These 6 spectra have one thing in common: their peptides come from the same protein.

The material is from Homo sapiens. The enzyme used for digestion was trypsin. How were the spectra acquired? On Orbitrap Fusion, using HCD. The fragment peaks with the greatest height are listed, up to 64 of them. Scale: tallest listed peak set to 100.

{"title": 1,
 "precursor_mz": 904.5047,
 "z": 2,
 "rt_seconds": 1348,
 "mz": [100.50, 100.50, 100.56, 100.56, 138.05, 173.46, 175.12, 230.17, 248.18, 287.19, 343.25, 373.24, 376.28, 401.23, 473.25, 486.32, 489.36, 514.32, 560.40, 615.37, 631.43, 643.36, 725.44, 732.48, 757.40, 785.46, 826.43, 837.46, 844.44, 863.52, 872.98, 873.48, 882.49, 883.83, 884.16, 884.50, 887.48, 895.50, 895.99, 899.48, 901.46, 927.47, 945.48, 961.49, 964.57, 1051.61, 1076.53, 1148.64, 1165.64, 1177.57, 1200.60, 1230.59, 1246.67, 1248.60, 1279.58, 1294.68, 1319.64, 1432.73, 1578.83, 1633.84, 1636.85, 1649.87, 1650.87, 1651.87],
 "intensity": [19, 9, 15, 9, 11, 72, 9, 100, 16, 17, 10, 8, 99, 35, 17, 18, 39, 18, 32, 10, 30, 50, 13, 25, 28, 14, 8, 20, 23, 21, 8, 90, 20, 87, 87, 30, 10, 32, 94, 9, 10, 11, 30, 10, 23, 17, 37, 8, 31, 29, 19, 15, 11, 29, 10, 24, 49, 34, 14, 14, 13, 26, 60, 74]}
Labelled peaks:
y1: 376.28
y2: 489.36
y3: 560.40
y4: 631.43
y5: 732.48
y6: 863.52
y7: 964.57
y8: 1051.61
y9: 1165.64
y10: 1294.68
b1: 287.19
b2: 401.23
b3: 514.32
b4: 643.36
b5: 757.40
b6: 844.44
b7: 945.48
b8: 1076.53
b9: 1177.57
b10: 1248.60
b11: 1319.64
b12: 1432.73
b6-H2O: 826.43
b7-H2O: 927.47
b10-H2O: 1230.59
a2: 373.24
a3: 486.32
a4: 615.37
parent-H2O(2+): 895.50
parent-NH3(2+): 895.99
cleaved tag: 230.17
Assignment: (tmt)-GNLENSTMTAAIK(tmt) (confident)

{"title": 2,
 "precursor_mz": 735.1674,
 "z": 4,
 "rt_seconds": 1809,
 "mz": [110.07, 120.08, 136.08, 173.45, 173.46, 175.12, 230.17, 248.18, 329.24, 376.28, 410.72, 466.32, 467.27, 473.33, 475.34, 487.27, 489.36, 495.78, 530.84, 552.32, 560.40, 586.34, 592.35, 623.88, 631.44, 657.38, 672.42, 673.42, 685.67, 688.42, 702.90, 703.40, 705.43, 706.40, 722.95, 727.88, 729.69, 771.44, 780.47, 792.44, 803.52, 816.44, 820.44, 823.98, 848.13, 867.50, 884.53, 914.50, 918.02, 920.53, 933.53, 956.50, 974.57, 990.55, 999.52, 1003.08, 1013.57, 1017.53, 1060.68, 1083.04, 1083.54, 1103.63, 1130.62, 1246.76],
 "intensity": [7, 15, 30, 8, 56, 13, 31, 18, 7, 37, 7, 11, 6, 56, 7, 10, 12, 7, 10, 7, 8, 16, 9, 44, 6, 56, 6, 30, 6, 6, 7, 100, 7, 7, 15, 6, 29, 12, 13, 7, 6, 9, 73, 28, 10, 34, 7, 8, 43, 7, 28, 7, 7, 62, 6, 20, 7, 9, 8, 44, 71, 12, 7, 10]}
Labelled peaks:
y1: 376.28
y2: 473.33
y4(2+): 466.32
y5: 1060.68
y5(2+): 530.84
y6: 1246.76
y6(2+): 623.88
y7(2+): 673.42
y8(2+): 722.95
y9(2+): 780.47
y10(2+): 823.98
y11(2+): 867.50
y12(2+): 918.02
y13(2+): 974.57
y14(2+): 1003.08
b2: 487.27
b3: 586.34
b4: 657.38
b5: 820.44
b6: 933.53
b7: 990.55
b8: 1103.63
a5: 792.44
imm Y: 136.08
cleaved tag: 230.17
Assignment: (tmt)-QEVAYIGITSSDVVWETK(tmt)PK(tmt) (confident)

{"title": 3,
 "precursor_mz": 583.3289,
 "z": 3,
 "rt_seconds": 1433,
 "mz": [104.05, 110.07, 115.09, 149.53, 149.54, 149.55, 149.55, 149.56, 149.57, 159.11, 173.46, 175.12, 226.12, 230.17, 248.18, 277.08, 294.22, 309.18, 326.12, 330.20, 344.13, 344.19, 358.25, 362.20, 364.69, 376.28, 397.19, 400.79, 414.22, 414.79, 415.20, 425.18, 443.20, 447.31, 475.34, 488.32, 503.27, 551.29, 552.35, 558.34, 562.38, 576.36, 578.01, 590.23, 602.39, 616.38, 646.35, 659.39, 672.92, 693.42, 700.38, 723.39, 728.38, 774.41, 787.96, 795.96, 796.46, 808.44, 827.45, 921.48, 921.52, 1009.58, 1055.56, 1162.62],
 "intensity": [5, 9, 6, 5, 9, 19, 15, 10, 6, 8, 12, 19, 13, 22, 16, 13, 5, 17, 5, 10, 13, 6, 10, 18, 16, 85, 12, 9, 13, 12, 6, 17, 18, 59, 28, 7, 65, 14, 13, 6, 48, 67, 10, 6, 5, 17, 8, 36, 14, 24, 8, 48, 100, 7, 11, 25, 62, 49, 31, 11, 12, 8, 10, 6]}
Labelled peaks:
y1: 376.28
y2: 475.34
y3: 562.38
y4: 693.42
y5: 808.44
y6: 921.52
b3: 503.27
b5: 728.38
b6: 827.45
b8: 1055.56
a5: 700.38
imm M: 104.05
cleaved tag: 230.17
Assignment: (tmt)-GTDPQVIDMSVK(tmt) (confident)
Probably co-isolated: (tmt)-K(tmt)QIFQQLTER (3+, m/z 583.69): y1 175.12, y5 646.35, y6 774.41, y7 921.48, y9 1162.62

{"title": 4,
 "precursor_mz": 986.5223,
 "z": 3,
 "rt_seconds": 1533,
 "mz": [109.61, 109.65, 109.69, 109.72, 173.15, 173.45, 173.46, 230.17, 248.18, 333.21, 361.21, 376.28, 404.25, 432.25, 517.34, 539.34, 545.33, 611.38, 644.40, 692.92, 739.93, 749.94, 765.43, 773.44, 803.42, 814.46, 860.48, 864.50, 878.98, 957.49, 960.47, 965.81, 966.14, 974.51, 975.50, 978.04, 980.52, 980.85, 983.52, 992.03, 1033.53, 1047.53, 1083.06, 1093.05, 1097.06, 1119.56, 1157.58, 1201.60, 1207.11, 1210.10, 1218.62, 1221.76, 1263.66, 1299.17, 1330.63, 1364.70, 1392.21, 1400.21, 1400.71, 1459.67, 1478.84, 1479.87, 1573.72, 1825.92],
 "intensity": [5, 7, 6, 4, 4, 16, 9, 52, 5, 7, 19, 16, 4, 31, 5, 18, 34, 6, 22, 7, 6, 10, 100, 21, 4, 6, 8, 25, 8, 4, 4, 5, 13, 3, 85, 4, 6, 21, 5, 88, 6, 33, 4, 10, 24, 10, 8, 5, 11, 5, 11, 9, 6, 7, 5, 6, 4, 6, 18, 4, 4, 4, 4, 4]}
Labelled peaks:
y1: 376.28
y2: 539.34
y4: 765.43
y5: 864.50
y6: 1221.76
y6(2+): 611.38
y7(2+): 692.92
y8(2+): 749.94
y9(2+): 814.46
y10(2+): 878.98
y12(2+): 992.03
y14(2+): 1093.05
y15(2+): 1157.58
y16(2+): 1207.11
y17(2+): 1263.66
y18(2+): 1299.17
b1: 361.21
b2: 432.25
b3: 545.33
b4: 644.40
b5: 773.44
b6: 860.48
b7: 975.50
b9: 1201.60
b10: 1330.63
b11: 1459.67
b12: 1573.72
b14(2+): 1047.53
b15(2+): 1097.06
b17(2+): 1210.10
y12-NH3(2+): 983.52
b7-H2O: 957.49
a1: 333.21
a2: 404.25
a3: 517.34
parent-H2O(3+): 980.52
parent-NH3(3+): 980.85
cleaved tag: 230.17
Assignment: (tmt)-MAIVESDPEEENYK(tmt)VPEYK(tmt) (confident)

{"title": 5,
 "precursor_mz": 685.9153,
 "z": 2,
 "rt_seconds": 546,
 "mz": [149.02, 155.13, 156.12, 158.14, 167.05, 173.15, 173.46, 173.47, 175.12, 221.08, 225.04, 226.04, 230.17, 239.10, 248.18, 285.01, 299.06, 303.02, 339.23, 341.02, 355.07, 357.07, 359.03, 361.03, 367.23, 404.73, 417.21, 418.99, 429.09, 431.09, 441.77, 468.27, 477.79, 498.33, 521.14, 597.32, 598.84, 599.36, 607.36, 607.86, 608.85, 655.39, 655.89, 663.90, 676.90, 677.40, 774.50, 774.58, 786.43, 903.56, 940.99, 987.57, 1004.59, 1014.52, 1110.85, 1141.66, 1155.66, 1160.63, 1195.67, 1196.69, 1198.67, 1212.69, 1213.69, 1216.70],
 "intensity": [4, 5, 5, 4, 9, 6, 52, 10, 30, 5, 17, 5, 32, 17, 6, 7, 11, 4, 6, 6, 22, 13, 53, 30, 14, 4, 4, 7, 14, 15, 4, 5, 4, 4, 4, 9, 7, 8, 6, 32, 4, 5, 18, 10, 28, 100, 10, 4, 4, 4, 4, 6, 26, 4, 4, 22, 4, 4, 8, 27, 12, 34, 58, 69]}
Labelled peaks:
y1: 175.12
y4: 774.50
y5: 903.56
y6: 1004.59
b1: 367.23
b2: 468.27
b3: 597.32
b4(2+): 477.79
b6: 1196.69
y6-NH3: 987.57
a1: 339.23
parent-H2O(2+): 676.90
parent-NH3(2+): 677.40
cleaved tag: 230.17
Assignment: (tmt)-HTEK(tmt)LER (fairly confident)

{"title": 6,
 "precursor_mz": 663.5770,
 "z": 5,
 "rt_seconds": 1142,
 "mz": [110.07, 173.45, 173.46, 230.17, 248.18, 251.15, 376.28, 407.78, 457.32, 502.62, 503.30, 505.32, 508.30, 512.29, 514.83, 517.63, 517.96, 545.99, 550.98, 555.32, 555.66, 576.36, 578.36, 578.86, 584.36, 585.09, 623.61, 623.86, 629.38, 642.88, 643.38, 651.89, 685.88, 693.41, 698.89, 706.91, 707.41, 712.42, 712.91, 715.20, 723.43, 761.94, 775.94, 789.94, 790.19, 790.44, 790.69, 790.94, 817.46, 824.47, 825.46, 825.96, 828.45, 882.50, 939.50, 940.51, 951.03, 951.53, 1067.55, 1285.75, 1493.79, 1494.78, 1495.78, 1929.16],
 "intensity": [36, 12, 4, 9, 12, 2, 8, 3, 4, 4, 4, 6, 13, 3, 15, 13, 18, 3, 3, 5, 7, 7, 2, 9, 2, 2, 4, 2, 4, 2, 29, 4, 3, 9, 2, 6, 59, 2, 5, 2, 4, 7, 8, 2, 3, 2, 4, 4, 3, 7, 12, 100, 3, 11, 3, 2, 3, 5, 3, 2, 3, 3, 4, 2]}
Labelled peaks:
y1: 376.28
y2: 505.32
y3: 576.36
y4: 723.43
y5: 824.47
y6: 939.50
y7: 1067.55
y8(2+): 712.91
y10(2+): 825.96
y10(3+): 550.98
y11(2+): 882.50
y12(2+): 951.03
b3(2+): 407.78
b4(2+): 457.32
b5(2+): 514.83
b6(2+): 578.86
b7: 1285.75
b7(2+): 643.38
b8(2+): 707.41
b9(2+): 775.94
b9(3+): 517.63
b10(3+): 555.32
b8-NH3(2+): 698.89
int HL: 251.15
int PEK(tmt): 584.36
int PEK(tmt)Q: 712.42
imm H: 110.07
cleaved tag: 230.17
b9(3+) 13C: 517.96
b10(3+) 13C: 555.66
y12(2+) 13C: 951.53
Assignment: (tmt)-QK(tmt)VVDQEQHLPEK(tmt)QDTFAEK(tmt) (confident)

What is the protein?
Intermembrane lipid transfer protein VPS13A (VPS13A, Q96RL7).